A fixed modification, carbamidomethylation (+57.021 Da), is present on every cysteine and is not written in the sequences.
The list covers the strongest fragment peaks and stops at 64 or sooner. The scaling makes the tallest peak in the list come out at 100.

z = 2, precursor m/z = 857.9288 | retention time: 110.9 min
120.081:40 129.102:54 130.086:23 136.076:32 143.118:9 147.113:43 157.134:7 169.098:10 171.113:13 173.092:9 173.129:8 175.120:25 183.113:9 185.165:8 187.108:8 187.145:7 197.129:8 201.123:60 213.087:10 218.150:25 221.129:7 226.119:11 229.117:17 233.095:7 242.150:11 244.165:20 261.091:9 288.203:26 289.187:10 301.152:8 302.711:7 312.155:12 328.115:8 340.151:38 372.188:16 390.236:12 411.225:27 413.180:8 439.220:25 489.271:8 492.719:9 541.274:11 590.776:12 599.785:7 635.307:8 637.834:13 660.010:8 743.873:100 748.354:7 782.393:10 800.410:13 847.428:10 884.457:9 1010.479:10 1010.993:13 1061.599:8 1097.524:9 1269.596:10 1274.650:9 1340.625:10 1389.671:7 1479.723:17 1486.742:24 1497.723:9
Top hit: DIPDDEIEREITAAK
Match confidence: near certain
Formula: C72H119N19O29; Monoisotopic mass: 1713.8421 Da; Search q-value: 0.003; Protein match: Condensin complex subunit dpy-26 (dpy-26, G5EGE9); Location: 796-810; Neutral mass: 1713.843 Da
Peak annotations: 743.873: y13++, 201.123: a2, 129.102: y1-H2O, 147.113: y1, 218.150: y2, 1486.742: y13, 130.086: y1-NH3, 229.117: b2, 637.834: y11++, 800.410: y14++, 390.236: y4, 289.187: y3, 1274.650: y11, 1497.723: b13, 328.115: internal PDD, 1389.671: y12

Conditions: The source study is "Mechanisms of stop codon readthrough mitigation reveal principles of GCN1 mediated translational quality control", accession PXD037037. Organisms in this study: Caenorhabditis elegans and Homo sapiens. Digested with trypsin. The fragmentation method was HCD, and the measurements were made on Q Exactive HF.